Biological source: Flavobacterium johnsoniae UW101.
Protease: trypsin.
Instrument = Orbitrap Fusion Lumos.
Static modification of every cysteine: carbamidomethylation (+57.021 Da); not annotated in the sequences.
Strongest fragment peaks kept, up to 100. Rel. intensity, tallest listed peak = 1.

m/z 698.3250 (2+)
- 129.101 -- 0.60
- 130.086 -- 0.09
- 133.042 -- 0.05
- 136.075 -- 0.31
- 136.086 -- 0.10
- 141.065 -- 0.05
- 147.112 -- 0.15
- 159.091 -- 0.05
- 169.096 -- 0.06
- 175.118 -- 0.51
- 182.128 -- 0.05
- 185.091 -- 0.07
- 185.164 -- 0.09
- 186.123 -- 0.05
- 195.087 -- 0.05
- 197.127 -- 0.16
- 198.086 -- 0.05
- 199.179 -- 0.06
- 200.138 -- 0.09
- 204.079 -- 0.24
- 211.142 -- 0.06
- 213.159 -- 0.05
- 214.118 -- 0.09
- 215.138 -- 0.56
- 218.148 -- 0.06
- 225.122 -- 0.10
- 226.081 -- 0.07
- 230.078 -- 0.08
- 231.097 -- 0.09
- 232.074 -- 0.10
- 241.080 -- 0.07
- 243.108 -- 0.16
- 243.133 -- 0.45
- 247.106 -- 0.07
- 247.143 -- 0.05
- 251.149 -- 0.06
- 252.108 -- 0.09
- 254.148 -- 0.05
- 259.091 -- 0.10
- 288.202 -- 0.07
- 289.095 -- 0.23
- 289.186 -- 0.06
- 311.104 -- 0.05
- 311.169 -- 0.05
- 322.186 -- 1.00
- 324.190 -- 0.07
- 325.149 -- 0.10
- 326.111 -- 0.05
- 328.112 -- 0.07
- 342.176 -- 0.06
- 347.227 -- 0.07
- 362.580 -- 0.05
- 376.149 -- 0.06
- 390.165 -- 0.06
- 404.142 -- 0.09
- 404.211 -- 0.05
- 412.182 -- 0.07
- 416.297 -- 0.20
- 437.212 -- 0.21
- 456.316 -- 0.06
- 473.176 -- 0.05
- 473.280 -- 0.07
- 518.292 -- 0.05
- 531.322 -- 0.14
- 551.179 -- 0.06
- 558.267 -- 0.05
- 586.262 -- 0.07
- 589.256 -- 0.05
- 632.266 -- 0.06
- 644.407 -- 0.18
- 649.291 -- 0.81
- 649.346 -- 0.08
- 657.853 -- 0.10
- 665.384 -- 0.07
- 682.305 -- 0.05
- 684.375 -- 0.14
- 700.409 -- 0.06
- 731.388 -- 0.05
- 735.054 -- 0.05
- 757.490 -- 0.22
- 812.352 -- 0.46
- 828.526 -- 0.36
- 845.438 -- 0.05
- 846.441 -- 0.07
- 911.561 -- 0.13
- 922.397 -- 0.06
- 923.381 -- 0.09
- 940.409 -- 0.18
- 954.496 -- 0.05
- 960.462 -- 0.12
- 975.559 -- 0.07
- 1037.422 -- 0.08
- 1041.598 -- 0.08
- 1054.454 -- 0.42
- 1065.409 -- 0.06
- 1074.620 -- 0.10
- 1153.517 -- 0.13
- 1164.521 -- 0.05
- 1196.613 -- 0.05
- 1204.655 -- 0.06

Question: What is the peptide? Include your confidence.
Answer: ELVNQYPDDFR - very strong

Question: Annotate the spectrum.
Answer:
| m/z | ion |
|---|---|
| 175.118 | y1 |
| 322.186 | y2 |
| 437.212 | y3 |
| 649.291 | y5 |
| 325.149 | y5^2+ |
| 812.352 | y6 |
| 940.409 | y7 |
| 1054.454 | y8 |
| 1153.517 | y9 |
| 243.133 | b2 |
| 632.266 | y5-NH3 |
| 922.397 | y7-H2O |
| 923.381 | y7-NH3 |
| 1037.422 | y8-NH3 |
| 225.122 | b2-H2O |
| 324.190 | b3-H2O |
| 215.138 | a2 |
| 185.164 | int. LV-CO |
| 186.123 | int. VN-CO |
| 213.159 | int. LV |
| 214.118 | int. VN |
| 243.108 | int. NQ |
| 328.112 | int. PDD |
| 342.176 | int. VNQ |
| 376.149 | int. YPD |
| 136.075 | imm. Y |

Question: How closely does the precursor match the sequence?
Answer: The calculated m/z comes out at 698.3306, for an error of -8.0 ppm.

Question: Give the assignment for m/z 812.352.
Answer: For m/z 812.352, the assignment is y6: the last 6 residues (YPDDFR), charge 1+.

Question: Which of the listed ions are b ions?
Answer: b2.